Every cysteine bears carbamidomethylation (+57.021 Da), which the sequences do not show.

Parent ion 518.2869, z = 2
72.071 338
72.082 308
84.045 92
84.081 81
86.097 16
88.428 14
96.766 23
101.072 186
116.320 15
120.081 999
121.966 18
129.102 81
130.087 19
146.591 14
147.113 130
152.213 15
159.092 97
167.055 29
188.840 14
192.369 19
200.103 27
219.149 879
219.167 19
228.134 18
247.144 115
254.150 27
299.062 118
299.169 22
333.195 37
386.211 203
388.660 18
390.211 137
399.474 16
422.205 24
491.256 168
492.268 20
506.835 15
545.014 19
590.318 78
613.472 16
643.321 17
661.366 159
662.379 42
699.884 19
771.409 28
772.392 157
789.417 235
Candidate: FVQAVTGWK (0.99)
Modifications: none
Formula: C50H74N12O12
Mass error: +4.2 ppm
Share of listed intensity explained: 81%
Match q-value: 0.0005
Source protein: Angiotensinogen (Agt, P01015)
Organism: Rattus norvegicus
Residues whose order the peaks leave open: F1-V2, A4-V5
Interpreted peaks:
- y(1), 147.113
- y(2), 333.195
- y(3), 390.211
- y(4), 491.256
- y(6), 661.366
- y(7), 789.417
- b(2), 247.144
- y(1)-18, 129.102
- y(1)-17, 130.087
- y(7)-18, 771.409
- y(7)-17, 772.392
- y(7)-18^2+, 386.211
- a(2), 219.149
- int(QA), 200.103
- int(VQ), 228.134
- int(VQA), 299.169
- imm. V, 72.082
- imm. Q-17, 84.045
- imm. K-17, 84.081
- imm. Q, 101.072
- imm. F, 120.081
- imm. W, 159.092

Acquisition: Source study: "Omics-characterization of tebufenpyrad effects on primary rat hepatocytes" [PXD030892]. The origin of the sample is Rattus norvegicus. Cells lysed in IP lysis buffer; media proteins acetone-precipitated; urea denaturation, TCEP reduction, iodoacetamide alkylation, trypsin digestion, C18 tip desalting; LC-MS/MS on Q Exactive. Recorded for this sample: treatment: vehicle (DMSO); dose: 0 µM (1% DMSO); time: 24 h. The peptides result from digestion with trypsin. The instrument in this experiment was Q Exactive.